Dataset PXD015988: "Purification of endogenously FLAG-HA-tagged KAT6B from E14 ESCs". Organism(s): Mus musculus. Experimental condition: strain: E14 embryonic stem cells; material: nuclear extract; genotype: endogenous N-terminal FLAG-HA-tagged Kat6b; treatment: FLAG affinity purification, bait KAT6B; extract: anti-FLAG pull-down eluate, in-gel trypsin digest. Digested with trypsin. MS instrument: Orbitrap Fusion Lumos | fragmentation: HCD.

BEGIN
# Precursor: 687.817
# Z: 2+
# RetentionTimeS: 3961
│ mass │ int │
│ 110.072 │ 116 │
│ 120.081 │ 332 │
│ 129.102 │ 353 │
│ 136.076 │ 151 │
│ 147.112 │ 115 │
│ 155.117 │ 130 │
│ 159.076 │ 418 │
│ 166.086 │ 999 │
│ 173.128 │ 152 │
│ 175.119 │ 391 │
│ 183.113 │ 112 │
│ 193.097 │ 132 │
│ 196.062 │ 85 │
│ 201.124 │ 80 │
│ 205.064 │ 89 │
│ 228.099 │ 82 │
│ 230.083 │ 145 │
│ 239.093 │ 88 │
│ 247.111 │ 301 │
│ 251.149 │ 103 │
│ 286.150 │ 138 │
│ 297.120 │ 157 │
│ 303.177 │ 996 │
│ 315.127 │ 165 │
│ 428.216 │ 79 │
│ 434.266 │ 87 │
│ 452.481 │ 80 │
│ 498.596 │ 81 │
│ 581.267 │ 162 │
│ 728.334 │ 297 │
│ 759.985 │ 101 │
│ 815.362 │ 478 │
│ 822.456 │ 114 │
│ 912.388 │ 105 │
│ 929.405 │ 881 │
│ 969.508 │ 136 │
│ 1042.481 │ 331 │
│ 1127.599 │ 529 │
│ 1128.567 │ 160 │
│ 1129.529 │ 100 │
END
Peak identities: 175.119 y1; 303.177 y2; 581.267 y4; 728.334 y5; 815.362 y6; 929.405 y7; 1042.481 y8; 1129.529 y9; 159.076 b2; 286.150 y2-NH3; 912.388 y7-NH3; 228.099 b3-H2O; 315.127 b4-H2O; 428.216 b5-H2O; 173.128 internal-SL-CO; 183.113 internal-SL-H2O; 201.124 internal-SL; 120.081 Imm-F; 136.076 Imm-Y
Candidate: TGSSLNSFYDQR
Match confidence: confident
Also possible: none in contention
Mods: none
Chemical formula: C58H87N17O22
Theoretical neutral mass: 1373.6212 Da
Bonds covered: 9 of 11
Protein: E3 SUMO-protein ligase RanBP2 (Ranbp2, Q9ERU9)
Residues: 585-596
Taxon: Mus musculus
Neutral mass: 1373.619 Da
Order taken from the database: T1-G2, Y9-D10